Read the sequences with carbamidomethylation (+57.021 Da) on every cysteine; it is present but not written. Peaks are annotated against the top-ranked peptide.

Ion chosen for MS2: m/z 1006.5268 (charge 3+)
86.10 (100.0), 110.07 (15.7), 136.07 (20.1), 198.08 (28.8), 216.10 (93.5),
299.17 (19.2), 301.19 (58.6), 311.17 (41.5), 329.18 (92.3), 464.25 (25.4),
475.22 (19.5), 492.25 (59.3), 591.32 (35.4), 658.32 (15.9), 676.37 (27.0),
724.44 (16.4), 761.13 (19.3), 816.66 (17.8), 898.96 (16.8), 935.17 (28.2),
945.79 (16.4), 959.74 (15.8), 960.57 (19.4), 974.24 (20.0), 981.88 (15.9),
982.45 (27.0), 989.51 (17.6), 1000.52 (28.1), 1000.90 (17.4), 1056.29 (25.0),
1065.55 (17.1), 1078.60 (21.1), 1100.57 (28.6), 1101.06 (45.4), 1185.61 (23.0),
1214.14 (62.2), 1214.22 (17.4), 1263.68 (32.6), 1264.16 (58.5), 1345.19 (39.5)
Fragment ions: y6 (676.37), y10 (1078.60), y18++ (1000.52), y20++ (1100.57), y22++ (1185.61), y23++ (1214.14), y24++ (1263.68), y25++ (1345.19), b2 (216.10), b3 (329.18), b4 (492.25), b5 (591.32), b2-H2O (198.08), b3-H2O (311.17), b4-NH3 (475.22), a3 (301.19), imm. L/I (86.10), imm. H (110.07), imm. Y (136.07)
Possible identities:
* NTLYVGGLAEEVNESILHAAFIPFGDIK (0.90)
Calculated mass: 3016.5546 Da | Error: +1.3 ppm | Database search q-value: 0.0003 | Neutral mass: 3016.559 Da | Stretches of unproven order: N1-T2, G7-L8, A9-E10, E11-H18, A19-I22, P23-K28

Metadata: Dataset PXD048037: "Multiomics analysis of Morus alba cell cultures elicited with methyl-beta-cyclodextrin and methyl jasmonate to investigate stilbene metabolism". Organism(s): Morus alba. The sample: material: suspension culture cells; extract: total protein, phenol extraction, tryptic digest; treatment: control (unelicited); time: 72 h. Protein digestion was performed with trypsin. Measured on 6550 iFunnel Q-TOF LC/MS (CID).